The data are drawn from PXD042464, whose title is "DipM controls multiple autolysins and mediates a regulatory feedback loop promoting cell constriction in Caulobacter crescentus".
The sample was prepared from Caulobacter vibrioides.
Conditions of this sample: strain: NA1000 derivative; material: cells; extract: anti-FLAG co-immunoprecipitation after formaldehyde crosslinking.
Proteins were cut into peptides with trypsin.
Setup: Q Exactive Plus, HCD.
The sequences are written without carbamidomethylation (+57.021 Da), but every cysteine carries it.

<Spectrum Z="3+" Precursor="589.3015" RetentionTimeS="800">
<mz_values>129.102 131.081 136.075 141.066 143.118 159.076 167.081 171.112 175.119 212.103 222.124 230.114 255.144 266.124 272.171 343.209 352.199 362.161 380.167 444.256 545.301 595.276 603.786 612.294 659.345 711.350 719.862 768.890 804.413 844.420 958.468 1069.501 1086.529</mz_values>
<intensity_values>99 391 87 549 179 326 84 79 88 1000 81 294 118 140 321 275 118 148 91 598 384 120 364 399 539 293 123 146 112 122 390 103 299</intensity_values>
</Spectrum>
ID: GTAVTLHQNGQNTTAPR
Chance of being right: 99%
Molecular formula: C72H120N26O26; Theoretical neutral mass: 1764.8867 Da; Precursor mass error: -2.3 ppm; Backbone bonds with an ion: 12 of 16; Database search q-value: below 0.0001; Source protein: Beta-lactamase family protein (CCNA_03603, A0A0H3CDJ1); Position in protein: 454-470; Protein's organism: Caulobacter vibrioides; Observed mass: 1764.883 Da
Labelled peaks:
- y1, 175.119
- y2, 272.171
- y3, 343.209
- y4, 444.256
- y5, 545.301
- y6, 659.345
- y8, 844.420
- y9, 958.468
- y10, 1086.529
- y11++, 612.294
- y14++, 768.890
- y15++, 804.413
- b2, 159.076
- b3, 230.114
- y2-NH3, 255.144
- y10-NH3, 1069.501
- y11-NH3++, 603.786
- b2-H2O, 141.066
- b3-H2O, 212.103
- a2, 131.081
- internal-AV-CO, 143.118
- internal-AV, 171.112
- internal-HQ, 266.124
- internal-TLH, 352.199
- internal-HQN, 380.167